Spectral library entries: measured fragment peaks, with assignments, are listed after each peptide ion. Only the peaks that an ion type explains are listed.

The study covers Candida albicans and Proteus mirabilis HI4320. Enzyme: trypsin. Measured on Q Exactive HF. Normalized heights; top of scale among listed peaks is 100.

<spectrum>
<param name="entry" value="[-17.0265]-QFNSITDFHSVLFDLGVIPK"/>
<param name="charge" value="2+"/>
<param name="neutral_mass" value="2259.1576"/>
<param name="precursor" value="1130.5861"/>
<ms2>
<Peak mz="120.081" intensity="10" ann="F immonium"/>
<Peak mz="129.102" intensity="23" ann="y1-H2O"/>
<Peak mz="130.086" intensity="12" ann="y1-NH3"/>
<Peak mz="147.113" intensity="23" ann="y1"/>
<Peak mz="201.123" intensity="5" ann="internal-SI"/>
<Peak mz="226.155" intensity="17" ann="y2-H2O"/>
<Peak mz="227.139" intensity="2" ann="y2-NH3"/>
<Peak mz="229.118" intensity="4" ann="internal-DL"/>
<Peak mz="231.113" intensity="4" ann="a2"/>
<Peak mz="244.166" intensity="100" ann="y2"/>
<Peak mz="259.107" intensity="4" ann="b2"/>
<Peak mz="263.104" intensity="3" ann="internal-DF"/>
<Peak mz="270.181" intensity="3" ann="internal-LGV"/>
<Peak mz="286.140" intensity="5" ann="internal-DLG"/>
<Peak mz="357.248" intensity="10" ann="y3"/>
<Peak mz="373.152" intensity="13" ann="b3"/>
<Peak mz="376.187" intensity="4" ann="internal-LFD"/>
<Peak mz="385.206" intensity="3" ann="internal-DLGV"/>
<Peak mz="432.187" intensity="5" ann="a4"/>
<Peak mz="442.172" intensity="30" ann="b4-H2O"/>
<Peak mz="460.182" intensity="18" ann="b4"/>
<Peak mz="501.207" intensity="3" ann="internal-TDFH"/>
<Peak mz="545.269" intensity="4" ann="a5"/>
<Peak mz="555.257" intensity="10" ann="b5-H2O"/>
<Peak mz="573.266" intensity="7" ann="b5"/>
<Peak mz="626.426" intensity="4" ann="y6"/>
<Peak mz="656.299" intensity="3" ann="b6-H2O"/>
<Peak mz="674.315" intensity="7" ann="b6"/>
<Peak mz="1045.470" intensity="3" ann="a9"/>
<Peak mz="1073.471" intensity="5" ann="b9"/>
<Peak mz="1142.495" intensity="3" ann="b10-H2O"/>
<Peak mz="1160.493" intensity="7" ann="b10"/>
<Peak mz="1187.713" intensity="3" ann="y11"/>
<Peak mz="1241.552" intensity="6" ann="b11-H2O"/>
<Peak mz="1259.561" intensity="6" ann="b11"/>
<Peak mz="1372.653" intensity="8" ann="b12"/>
<Peak mz="1634.735" intensity="7" ann="b14"/>
<Peak mz="1804.862" intensity="5" ann="b16"/>
</ms2>
</spectrum>
Assignment confidence: 0.99